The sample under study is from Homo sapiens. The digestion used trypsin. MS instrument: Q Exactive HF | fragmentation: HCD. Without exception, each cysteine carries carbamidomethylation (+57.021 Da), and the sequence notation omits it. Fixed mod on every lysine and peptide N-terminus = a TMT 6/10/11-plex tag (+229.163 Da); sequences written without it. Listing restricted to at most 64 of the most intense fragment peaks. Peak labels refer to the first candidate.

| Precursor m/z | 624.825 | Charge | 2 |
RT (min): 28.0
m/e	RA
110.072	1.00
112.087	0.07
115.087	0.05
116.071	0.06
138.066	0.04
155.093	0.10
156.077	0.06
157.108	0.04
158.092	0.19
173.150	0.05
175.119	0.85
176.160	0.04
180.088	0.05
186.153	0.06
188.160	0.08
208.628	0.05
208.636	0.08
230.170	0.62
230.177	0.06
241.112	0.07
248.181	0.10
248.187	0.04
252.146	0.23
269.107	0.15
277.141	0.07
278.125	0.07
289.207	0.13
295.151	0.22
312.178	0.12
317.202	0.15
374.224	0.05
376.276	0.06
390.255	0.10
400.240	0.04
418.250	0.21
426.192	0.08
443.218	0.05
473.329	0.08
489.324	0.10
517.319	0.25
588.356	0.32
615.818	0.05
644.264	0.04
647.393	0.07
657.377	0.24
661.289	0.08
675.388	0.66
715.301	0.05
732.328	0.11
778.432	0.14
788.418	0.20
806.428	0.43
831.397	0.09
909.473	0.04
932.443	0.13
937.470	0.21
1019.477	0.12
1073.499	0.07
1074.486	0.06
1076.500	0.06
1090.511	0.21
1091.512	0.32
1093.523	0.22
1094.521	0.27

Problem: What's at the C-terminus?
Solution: That is arginine (R).

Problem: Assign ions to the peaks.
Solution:
175.12	y1 +R
312.18	y2 +H
443.22	y3 +M
661.29	y5 +SM
732.33	y6 +A
831.40	y7 +V
932.44	y8 +T
317.20	b1 +S
418.25	b2 +T
517.32	b3 +V
588.36	b4 +A
675.39	b5 +S
806.43	b6 +M
937.47	b7 +M
157.11	y1-H2O
158.09	y1-NH3
295.15	y2-NH3
426.19	y3-NH3
644.26	y5-NH3
715.30	y6-NH3
400.24	b2-H2O
657.38	b5-H2O
788.42	b6-H2O
289.21	a1
390.26	a2
489.32	a3
647.39	a5
778.43	a6
909.47	a7
615.82	precursor-H2O^2
241.11	int. MH-CO
269.11	int. MH
110.07	Imm-H
112.09	Imm-R-NH3
230.17	whole tag

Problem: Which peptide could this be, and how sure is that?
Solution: STVASMMHR [99%]

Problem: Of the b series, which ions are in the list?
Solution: b1, b2, b3, b4, b5, b6 and b7.

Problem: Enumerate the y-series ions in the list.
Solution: y1, y2, y3, y5, y6, y7 and y8.

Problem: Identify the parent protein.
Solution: Calcium/calmodulin-dependent protein kinase type II subunit beta (CAMK2B, Q13554), residues 276 to 284 (other genes whose proteins hold it: 2).